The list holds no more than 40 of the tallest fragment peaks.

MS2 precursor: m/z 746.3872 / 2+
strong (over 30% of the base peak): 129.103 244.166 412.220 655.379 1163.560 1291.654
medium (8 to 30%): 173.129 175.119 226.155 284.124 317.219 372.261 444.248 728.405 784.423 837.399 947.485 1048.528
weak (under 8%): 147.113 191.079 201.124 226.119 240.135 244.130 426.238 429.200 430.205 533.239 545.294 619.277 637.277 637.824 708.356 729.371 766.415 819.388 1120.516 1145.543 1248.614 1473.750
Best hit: SLKDTYEPGEKPK
Confidence: almost certain
Elemental formula: C66H106N16O23
Monoisotopic mass: 1490.7617 Da
Matched intensity: 87%
Bonds covered: 9 of 12
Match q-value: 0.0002
Protein: DUF4232 domain-containing protein (SRIMR7_17040, A0ABY3Z0N2)
Protein's organism: Streptomyces rimosus
Residues the ladder does not order: S1-L2, P8-E10
What each peak is:
147.113,y1+
244.166,y2+
372.261,y3+
655.379,y6+
784.423,y7+
947.485,y8+
1048.528,y9+
1163.560,y10+
1291.654,y11+
201.124,b2+
444.248,b4+
545.294,b5+
708.356,b6+
837.399,b7+
1120.516,b10+
1248.614,b11+
129.103,y1-H2O+
226.155,y2-H2O+
766.415,y7-H2O+
1145.543,y10-H2O+
637.824,y11-NH3++
426.238,b4-H2O+
819.388,b7-H2O+
173.129,a2+
244.130,int. KD
284.124,int. EPG
412.220,int. PGEK

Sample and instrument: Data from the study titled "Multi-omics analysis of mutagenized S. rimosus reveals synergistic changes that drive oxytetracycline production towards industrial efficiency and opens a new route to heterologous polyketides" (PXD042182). Source organism: Streptomyces rimosus subsp. rimosus. Sample conditions: material: cells. Cleaved with trypsin. The instrument in this experiment was Q Exactive HF. The peak lists were processed by MaxQuant, which moves fragments of known charge to their 1+ m/z.